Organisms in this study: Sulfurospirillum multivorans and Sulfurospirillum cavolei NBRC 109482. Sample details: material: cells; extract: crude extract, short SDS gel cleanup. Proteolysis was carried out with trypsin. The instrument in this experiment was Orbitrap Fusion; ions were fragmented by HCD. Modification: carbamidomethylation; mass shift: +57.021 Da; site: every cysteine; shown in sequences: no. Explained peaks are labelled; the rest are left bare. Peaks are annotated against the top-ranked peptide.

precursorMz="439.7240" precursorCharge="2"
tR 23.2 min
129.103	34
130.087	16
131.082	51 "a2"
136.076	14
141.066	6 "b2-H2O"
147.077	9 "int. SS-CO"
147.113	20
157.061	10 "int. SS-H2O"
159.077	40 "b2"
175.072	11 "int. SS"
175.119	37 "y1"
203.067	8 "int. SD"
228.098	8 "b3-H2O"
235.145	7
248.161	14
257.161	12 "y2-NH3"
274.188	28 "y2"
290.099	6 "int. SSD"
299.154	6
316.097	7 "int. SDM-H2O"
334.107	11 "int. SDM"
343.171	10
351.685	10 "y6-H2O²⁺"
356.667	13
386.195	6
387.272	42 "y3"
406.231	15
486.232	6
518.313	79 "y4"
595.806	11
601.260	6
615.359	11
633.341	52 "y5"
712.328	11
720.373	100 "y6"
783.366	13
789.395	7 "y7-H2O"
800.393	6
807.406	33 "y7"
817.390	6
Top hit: ASSDMIVR, probability 0.99
PTMs: none
Theoretical neutral mass: 877.4328 Da
Matched intensity: 72%
Bonds covered: 7 of 7
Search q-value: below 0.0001
Neutral mass: 877.433 Da